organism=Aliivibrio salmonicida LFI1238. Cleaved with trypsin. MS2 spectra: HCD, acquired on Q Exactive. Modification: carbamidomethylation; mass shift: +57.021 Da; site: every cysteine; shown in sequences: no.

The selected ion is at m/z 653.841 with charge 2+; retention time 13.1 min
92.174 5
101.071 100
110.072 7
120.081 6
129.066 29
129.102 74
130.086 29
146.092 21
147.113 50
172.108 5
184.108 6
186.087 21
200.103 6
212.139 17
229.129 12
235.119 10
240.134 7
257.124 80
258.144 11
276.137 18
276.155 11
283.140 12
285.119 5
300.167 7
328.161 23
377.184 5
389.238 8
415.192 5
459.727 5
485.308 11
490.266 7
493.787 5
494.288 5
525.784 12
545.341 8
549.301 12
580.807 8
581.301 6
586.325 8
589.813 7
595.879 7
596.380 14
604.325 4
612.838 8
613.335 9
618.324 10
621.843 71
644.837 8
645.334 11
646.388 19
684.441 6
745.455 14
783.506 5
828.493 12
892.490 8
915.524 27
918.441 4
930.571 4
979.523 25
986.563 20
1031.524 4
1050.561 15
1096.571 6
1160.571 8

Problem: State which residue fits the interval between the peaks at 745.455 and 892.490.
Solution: They sit 147.035 apart, and that matches methionine (M) with oxidation (residue mass 147.035).

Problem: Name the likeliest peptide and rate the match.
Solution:
#1 AGQASM[Oxidation]VTRLEK, near certain

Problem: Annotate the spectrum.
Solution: 101.071 = a2 | 129.066 = b2 | 129.102 = y1-H2O | 130.086 = y1-NH3 | 147.113 = y1 | 172.108 = int. QA-CO | 186.087 = int. GQ | 200.103 = int. QA | 229.129 = a3 | 257.124 = b3 | 258.144 = y2-H2O | 276.155 = y2 | 300.167 = a4 | 328.161 = b4 | 389.238 = y3 | 415.192 = b5 | 459.727 = b9++ | 490.266 = y8++ | 493.787 = y9-CH4SO++ | 494.288 = y9-CH4SO++ isotope | 525.784 = y9++ | 545.341 = y4 | 580.807 = y10-H2O++ | 581.301 = y10-NH3++ | 586.325 = y11-CH4SO++ | 589.813 = y10++ | 618.324 = y11++ | 621.843 = prec-CH4SO++ | 644.837 = prec-H2O++ | 645.334 = prec-NH3++ | 646.388 = y5 | 745.455 = y6 | 828.493 = y7-CH4SO | 892.490 = y7 | 915.524 = y8-CH4SO | 918.441 = b9 | 979.523 = y8 | 986.563 = y9-CH4SO | 1031.524 = b10 | 1050.561 = y9 | 1096.571 = b11-CH4SO | 1160.571 = b11

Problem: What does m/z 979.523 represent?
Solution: The peak at m/z 979.523 comes from y8, that is, the last 8 residues (SMVTRLEK), charge 1+.

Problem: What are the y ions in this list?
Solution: y1, y2, y3, y4, y5, y6, y7, y8, y9, y10 and y11.